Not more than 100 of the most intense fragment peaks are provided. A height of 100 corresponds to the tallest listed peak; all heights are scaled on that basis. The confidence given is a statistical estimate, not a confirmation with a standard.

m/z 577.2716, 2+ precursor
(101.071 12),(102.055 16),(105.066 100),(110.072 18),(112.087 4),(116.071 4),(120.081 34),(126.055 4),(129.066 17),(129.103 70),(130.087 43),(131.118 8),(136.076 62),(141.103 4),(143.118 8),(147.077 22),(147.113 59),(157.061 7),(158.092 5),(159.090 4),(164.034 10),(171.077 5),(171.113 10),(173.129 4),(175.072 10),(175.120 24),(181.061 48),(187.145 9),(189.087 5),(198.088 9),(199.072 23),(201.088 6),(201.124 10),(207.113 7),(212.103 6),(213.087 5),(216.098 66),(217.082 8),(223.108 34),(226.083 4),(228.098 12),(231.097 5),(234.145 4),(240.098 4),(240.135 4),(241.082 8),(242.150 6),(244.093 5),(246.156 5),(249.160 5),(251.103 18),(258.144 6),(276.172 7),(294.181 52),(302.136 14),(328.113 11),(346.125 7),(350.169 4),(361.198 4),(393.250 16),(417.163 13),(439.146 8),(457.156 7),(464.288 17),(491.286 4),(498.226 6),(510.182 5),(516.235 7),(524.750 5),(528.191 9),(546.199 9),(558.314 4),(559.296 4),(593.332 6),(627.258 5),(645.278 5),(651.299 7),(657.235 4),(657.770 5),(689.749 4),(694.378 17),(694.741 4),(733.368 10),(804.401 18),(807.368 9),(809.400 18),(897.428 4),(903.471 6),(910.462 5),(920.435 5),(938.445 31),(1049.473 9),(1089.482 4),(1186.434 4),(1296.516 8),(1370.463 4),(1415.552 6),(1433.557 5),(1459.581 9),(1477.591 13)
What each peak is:
y1: 147.113
y2: 294.181
y3: 393.250
y4: 464.288
y5: 593.332
y6: 694.378
y7: 809.400
y8: 938.445
b2: 216.098
y1-18: 129.103
y1-17: 130.087
y2-18: 276.172
y8-18: 920.435
y9-17: 1049.473
y9-18^2: 524.750
b2-18: 198.088
b2-17: 199.072
b3-17: 328.113
internal-TEA: 302.136
internal-EDT: 346.125
internal-DTEA: 417.163
Imm-Q: 101.071
Imm-E: 102.055
Imm-F: 120.081
ID: SQEDTEAVFK - 99%
Molecular formula: C49H76N12O20
Error: -1.1 ppm
Matched intensity: 42%
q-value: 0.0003
Source protein: U3 small nucleolar RNA-associated protein 6 homolog (UTP6, Q9NYH9)
Protein positions: 453-462
Neutral mass: 1152.529 Da
Stretches of unproven order: S1-Q2

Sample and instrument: The sample material stems from Homo sapiens. Sample details: strain: HCT116 RAD21-mAID-mClover OsTIR1; material: chromatin-bound protein immunoprecipitate. Digestion: trypsin. Instrument for these spectra: Q Exactive. These are deconvoluted peaks, so an ion of higher charge, the precursor included, can appear at its 1+ m/z.